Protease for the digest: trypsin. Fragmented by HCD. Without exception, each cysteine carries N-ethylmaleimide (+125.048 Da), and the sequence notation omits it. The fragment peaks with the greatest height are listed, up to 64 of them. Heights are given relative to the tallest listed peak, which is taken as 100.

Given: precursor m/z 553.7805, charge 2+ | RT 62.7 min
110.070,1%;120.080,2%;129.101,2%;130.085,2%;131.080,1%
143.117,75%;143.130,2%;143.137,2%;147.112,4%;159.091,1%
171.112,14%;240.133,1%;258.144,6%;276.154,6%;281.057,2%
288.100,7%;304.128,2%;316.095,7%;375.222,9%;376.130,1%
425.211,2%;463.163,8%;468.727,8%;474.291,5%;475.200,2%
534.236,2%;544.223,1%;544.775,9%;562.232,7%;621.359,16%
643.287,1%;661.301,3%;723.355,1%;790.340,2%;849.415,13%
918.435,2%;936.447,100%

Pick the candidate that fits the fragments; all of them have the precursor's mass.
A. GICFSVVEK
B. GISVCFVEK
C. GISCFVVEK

C

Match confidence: firm
Peaks accounted for:
147.112 → y1
276.154 → y2
375.222 → y3
474.291 → y4
621.359 → y5
849.415 → y6
425.211 → y6^2+
936.447 → y7
468.727 → y7^2+
171.112 → b2
258.144 → b3
129.101 → y1-H2O
130.085 → y1-NH3
918.435 → y7-H2O
240.133 → b3-H2O
143.117 → a2
544.775 → parent-H2O^2+
288.100 → int. SC-CO
316.095 → int. SC
376.130 → int. CF
463.163 → int. SCF
475.200 → int. CFV
562.232 → int. SCFV
120.080 → immonium F